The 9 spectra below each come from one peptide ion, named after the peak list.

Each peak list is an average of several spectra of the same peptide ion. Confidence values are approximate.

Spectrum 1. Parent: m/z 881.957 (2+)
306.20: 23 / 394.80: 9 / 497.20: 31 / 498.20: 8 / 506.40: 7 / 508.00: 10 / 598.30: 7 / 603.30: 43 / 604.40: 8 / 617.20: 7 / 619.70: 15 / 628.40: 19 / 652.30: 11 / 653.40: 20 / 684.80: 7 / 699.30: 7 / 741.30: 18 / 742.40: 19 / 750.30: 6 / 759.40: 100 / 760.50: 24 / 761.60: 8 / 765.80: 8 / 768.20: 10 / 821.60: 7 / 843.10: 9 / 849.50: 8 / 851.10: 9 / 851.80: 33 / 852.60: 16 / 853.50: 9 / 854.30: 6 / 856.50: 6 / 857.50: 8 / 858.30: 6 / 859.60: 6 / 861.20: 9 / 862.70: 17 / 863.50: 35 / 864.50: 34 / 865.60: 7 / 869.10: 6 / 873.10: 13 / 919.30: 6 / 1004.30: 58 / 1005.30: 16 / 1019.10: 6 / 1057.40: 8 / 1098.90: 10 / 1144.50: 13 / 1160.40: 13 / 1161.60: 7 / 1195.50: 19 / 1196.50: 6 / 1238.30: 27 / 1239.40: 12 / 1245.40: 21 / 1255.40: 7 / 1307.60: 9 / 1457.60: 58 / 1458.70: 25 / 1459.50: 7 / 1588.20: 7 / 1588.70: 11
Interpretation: Q(pyro)GILLPFHDRPAEMR
Confidence: secure, 99%
Fragment matches:
306.20: y2
603.30: y5
759.40: y6
1255.40: y10
628.40: y10^2
684.80: y11^2
1004.30: b9
1160.40: b10
1457.60: b13
1588.70: b14
742.40: y6-NH3
856.50: y7-H2O
497.20: y8-H2O^2
741.30: y6-H2O or y12^2
873.10: precursor-H2O^2
604.40: y5 M+1
760.50: y6 M+1
1005.30: b9 M+1
1161.60: b10 M+1
1458.70: b13 M+1

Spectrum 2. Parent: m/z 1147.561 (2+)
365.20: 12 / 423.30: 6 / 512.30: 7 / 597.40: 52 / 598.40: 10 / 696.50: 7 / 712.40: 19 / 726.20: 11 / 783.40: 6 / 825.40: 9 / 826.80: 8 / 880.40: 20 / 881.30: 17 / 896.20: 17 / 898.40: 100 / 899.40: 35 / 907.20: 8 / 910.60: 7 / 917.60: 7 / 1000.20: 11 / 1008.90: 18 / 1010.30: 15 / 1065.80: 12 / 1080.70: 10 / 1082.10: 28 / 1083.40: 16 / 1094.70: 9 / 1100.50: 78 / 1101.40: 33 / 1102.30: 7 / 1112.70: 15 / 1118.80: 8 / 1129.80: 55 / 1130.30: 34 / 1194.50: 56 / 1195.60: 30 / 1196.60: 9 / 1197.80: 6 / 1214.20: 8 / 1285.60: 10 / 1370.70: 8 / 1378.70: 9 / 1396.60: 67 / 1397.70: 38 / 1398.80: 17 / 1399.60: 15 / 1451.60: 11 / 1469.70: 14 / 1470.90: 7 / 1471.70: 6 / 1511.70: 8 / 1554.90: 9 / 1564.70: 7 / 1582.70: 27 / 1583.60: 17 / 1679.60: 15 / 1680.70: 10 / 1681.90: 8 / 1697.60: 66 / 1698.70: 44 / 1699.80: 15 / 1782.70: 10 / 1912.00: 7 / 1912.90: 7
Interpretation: RPEEALSDSDNALAIDSSYLK
Confidence: secure, 99%
Fragment matches:
423.30: y3
597.40: y5
712.40: y6
825.40: y7
896.20: y8
1080.70: y10
1194.50: y11
1396.60: y13
1511.70: y14
1782.70: y17
1912.00: y18
512.30: b4
696.50: b6
783.40: b7
898.40: b8
1100.50: b10
1285.60: b12
1469.70: b14
1582.70: b15
1697.60: b16
1378.70: y13-H2O
365.20: b3-H2O
880.40: b8-H2O
1083.40: b10-NH3
1451.60: b14-H2O
1564.70: b15-H2O
1679.60: b16-H2O
1370.70: a13
598.40: y5 M+1
899.40: b8 M+1
1101.40: b10 M+1
1195.60: y11 M+1
1397.70: y13 M+1
1583.60: b15 M+1
1698.70: b16 M+1
1912.90: y18 M+1

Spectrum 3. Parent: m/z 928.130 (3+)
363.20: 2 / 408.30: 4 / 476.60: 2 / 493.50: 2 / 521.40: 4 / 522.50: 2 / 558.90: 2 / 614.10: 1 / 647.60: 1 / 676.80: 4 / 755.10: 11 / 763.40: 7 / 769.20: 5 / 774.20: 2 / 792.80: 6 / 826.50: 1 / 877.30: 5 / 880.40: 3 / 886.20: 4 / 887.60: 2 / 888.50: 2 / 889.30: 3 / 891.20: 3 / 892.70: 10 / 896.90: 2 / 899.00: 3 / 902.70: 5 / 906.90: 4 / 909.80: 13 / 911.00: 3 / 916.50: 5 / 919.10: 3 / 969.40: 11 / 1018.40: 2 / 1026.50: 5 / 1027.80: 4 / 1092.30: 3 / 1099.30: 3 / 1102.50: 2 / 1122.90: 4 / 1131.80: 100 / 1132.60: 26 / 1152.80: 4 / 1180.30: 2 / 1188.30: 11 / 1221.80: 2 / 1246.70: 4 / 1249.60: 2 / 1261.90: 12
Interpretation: LFFLPLDGDVESPHPTSTM(ox)PEALPR
Confidence: probable, 90%
Fragment matches:
676.80: y12^2
769.20: y14^2
969.40: y18^2
1026.50: y19^2
1131.80: y21^2
755.10: y21^3
1188.30: y22^2
1261.90: y23^2
408.30: b3
521.40: b4
1246.70: b11
522.50: b4 M+1

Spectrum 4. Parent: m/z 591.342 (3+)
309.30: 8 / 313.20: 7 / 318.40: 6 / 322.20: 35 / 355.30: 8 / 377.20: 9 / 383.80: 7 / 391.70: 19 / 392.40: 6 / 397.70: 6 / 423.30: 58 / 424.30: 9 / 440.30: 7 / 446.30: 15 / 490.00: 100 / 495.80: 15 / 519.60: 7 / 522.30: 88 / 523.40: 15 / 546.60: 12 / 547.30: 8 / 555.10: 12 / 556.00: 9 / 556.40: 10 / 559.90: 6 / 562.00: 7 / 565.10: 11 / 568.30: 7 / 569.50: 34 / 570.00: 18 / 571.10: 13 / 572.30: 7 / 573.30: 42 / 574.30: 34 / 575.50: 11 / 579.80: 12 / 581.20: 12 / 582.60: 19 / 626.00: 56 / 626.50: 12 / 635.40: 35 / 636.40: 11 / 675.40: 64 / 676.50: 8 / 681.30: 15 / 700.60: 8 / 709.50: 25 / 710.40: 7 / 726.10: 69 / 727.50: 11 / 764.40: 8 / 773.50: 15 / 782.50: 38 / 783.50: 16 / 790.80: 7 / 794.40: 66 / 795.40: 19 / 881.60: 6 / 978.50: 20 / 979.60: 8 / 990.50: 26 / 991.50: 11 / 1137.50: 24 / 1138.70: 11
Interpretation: LLQPNDIPVFIVTFR
Confidence: secure, 99%
Fragment matches:
322.20: y2
423.30: y3
522.30: y4
635.40: y5
318.40: y5^2
782.50: y6
391.70: y6^2
881.60: y7
978.50: y8
490.00: y8^2
546.60: y9^2
709.50: y12^2
773.50: y13^2
355.30: b3
681.30: b6
794.40: b7
397.70: b7^2
446.30: b8^2
990.50: b9
495.80: b9^2
1137.50: b10
569.50: b10^2
626.00: b11^2
675.40: b12^2
726.10: b13^2
523.40: y4 M+1
636.40: y5 M+1
783.50: y6 M+1
795.40: b7 M+1
979.60: y8 M+1
991.50: b9 M+1
1138.70: b10 M+1

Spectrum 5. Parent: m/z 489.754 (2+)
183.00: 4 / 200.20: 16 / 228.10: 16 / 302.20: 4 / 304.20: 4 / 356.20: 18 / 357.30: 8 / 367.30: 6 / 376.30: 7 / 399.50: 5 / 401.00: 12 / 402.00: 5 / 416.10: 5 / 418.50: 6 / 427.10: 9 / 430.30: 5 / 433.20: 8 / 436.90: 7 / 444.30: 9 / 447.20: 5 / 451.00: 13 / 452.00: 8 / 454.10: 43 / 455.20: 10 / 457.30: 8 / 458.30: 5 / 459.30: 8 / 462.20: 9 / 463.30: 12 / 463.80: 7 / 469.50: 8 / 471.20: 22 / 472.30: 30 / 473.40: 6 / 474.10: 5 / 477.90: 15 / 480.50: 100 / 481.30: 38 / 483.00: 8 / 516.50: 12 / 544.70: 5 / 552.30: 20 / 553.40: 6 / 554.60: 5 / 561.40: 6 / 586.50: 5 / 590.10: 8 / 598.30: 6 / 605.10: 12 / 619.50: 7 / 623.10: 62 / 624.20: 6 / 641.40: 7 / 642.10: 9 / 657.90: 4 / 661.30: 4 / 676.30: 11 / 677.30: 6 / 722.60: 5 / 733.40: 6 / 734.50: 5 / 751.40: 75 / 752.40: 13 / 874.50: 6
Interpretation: NLQATFER
Confidence: secure, 99%
Fragment matches:
304.20: y2
451.00: y3
552.30: y4
623.10: y5
751.40: y6
228.10: b2
356.20: b3
427.10: b4
733.40: y6-H2O
200.20: a2
433.20: y3-H2O or y7^2
480.50: precursor-H2O^2
553.40: y4 M+1
624.20: y5 M+1
752.40: y6 M+1

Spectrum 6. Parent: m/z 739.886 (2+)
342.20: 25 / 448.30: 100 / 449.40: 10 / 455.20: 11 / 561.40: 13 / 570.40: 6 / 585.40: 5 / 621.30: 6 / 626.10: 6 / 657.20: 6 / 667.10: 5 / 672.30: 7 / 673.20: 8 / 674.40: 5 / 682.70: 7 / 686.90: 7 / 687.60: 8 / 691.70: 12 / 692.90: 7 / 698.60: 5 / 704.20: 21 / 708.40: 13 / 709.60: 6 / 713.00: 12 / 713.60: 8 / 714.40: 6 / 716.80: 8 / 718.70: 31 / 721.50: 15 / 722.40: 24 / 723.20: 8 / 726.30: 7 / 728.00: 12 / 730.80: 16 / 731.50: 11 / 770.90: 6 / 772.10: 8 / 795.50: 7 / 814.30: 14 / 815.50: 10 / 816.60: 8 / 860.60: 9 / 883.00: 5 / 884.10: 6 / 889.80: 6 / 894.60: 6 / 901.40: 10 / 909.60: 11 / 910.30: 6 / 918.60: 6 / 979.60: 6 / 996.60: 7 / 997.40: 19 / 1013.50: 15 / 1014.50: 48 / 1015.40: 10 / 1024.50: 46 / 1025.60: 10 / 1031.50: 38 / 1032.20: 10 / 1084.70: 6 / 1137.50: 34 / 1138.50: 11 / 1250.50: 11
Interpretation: NNLIDNSFLPGFK
Confidence: secure, 99%
Fragment matches:
448.30: y4
561.40: y5
708.40: y6
795.50: y7
909.60: y8
1024.50: y9
1137.50: y10
1250.50: y11
626.10: y11^2
342.20: b3
455.20: b4
570.40: b5
918.60: b8
1031.50: b9
901.40: b8-NH3
1013.50: b9-H2O
1014.50: b9-NH3
730.80: precursor-H2O^2
449.40: y4 M+1
709.60: y6 M+1
1015.40: b9-NH3 M+1
1025.60: y9 M+1
1138.50: y10 M+1

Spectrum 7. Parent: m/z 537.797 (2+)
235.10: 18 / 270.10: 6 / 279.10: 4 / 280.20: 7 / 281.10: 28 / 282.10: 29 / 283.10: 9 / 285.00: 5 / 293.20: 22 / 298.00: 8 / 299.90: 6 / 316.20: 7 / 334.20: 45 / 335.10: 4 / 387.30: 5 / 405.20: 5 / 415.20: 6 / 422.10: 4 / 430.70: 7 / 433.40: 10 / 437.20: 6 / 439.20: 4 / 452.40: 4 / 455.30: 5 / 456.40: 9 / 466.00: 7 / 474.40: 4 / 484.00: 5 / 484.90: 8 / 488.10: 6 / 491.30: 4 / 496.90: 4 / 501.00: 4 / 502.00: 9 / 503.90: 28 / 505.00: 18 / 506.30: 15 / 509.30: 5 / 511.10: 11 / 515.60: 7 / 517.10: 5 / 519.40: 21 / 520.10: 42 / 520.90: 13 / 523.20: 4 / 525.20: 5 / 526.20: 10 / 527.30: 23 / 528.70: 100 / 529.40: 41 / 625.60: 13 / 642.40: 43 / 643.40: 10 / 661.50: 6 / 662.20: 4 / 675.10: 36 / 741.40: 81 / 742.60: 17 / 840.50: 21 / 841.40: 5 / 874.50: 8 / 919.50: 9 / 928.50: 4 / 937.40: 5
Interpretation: M(ox)SVVDAPIVK
Confidence: secure, 99%
Fragment matches:
456.40: y4
527.30: y5
642.40: y6
741.40: y7
840.50: y8
235.10: b2
334.20: b3
928.50: b9
316.20: b3-H2O
415.20: b4-H2O
405.20: a4
528.70: precursor-H2O^2
643.40: y6 M+1
742.60: y7 M+1
841.40: y8 M+1

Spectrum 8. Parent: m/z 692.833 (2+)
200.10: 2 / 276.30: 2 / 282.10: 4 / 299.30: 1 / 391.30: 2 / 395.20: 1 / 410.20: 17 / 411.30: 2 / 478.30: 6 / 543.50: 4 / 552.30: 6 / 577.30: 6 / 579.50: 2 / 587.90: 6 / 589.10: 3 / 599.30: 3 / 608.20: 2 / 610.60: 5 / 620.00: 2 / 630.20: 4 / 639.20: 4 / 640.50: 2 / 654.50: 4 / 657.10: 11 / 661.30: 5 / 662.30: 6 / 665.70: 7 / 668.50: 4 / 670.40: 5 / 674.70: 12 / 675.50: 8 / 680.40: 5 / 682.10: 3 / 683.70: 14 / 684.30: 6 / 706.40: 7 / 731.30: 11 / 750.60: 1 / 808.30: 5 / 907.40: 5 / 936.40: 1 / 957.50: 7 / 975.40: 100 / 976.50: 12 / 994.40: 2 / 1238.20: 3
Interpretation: Q(pyro)VAQPTAEVSDEK
Confidence: secure, 99%
Fragment matches:
276.30: y2
391.30: y3
478.30: y4
577.30: y5
706.40: y6
975.40: y9
552.30: y10^2
587.90: y11^2
282.10: b3
410.20: b4
608.20: b6
808.30: b8
907.40: b9
994.40: b10
957.50: y9-H2O
661.30: b7-H2O
662.30: b7-NH3
683.70: precursor-H2O^2
411.30: b4 M+1

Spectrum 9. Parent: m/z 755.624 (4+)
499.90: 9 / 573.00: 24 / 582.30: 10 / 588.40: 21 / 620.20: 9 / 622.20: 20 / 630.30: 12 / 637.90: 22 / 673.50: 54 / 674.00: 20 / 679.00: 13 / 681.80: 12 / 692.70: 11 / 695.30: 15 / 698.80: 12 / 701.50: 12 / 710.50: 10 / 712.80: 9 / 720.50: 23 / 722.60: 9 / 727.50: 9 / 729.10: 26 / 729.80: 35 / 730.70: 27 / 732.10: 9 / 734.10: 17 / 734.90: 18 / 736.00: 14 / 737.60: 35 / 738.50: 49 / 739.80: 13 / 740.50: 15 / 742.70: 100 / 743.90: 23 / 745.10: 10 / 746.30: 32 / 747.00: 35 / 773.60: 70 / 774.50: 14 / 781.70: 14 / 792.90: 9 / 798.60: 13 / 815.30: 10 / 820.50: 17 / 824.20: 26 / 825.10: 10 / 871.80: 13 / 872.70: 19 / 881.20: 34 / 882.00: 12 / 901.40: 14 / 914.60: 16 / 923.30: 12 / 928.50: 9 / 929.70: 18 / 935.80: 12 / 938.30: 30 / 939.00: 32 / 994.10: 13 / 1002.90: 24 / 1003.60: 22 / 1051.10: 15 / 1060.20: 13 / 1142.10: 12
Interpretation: LFHIVQYNEDNTSLAVAC(cam)HDLGAYIR
Confidence: probable, 90%
Fragment matches:
673.50: y12^2
729.80: y13^2
773.60: y14^2
824.20: y15^2
881.20: y16^2
938.30: y17^2
1002.90: y18^2
1060.20: y19^2
901.40: b7
573.00: b9^2
781.70: b13^2
923.30: b16^2

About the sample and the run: Source organism: Schizosaccharomyces pombe. Note that fragmentation was by CID. Fragment tolerance: 0.5 m/z.